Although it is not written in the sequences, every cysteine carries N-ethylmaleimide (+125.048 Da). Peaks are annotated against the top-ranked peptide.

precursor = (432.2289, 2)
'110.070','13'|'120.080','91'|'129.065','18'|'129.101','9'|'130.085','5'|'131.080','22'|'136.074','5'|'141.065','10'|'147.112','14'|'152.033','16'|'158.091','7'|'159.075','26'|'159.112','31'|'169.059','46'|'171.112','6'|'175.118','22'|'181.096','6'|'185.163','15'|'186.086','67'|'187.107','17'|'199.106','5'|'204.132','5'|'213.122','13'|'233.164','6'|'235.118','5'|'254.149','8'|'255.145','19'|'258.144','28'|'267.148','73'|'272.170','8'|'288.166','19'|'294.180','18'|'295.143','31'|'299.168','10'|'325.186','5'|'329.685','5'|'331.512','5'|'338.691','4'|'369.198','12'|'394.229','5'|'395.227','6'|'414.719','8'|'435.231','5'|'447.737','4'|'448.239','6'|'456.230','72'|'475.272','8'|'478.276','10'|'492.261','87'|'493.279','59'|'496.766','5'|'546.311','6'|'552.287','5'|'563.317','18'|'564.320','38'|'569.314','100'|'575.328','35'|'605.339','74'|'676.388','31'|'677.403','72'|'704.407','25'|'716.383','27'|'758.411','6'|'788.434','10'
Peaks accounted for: 175.118 y1 | 369.198 y3 | 456.230 y4 | 569.314 y5 | 716.383 y6 | 295.143 b2 | 158.091 y1-NH3 | 267.148 a2 | 258.144 ISG internal | 110.070 immonium H | 120.080 immonium F
Top candidate: FFISGHR, probability 99%
Elemental formula: C41H58N12O9 | Calculated monoisotopic mass: 862.4450 Da | Precursor error: -2.0 ppm | Matched intensity: 33% | Backbone bonds with an ion: 5 of 6 | Organism: Rhodotorula toruloides | Precursor neutral mass: 862.443 Da | Termini: one end was not made by the enzyme | Residues the ladder does not order: G5-H6

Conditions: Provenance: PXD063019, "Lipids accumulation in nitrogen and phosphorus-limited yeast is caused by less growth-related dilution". Species in the dataset: Yarrowia lipolytica and Rhodotorula toruloides. Experimental condition: strain: IFO0880; material: cells; method: label-free data-dependent acquisition, Orbitrap Fusion Lumos. Digestion was done with trypsin. Fragmentation mode: HCD.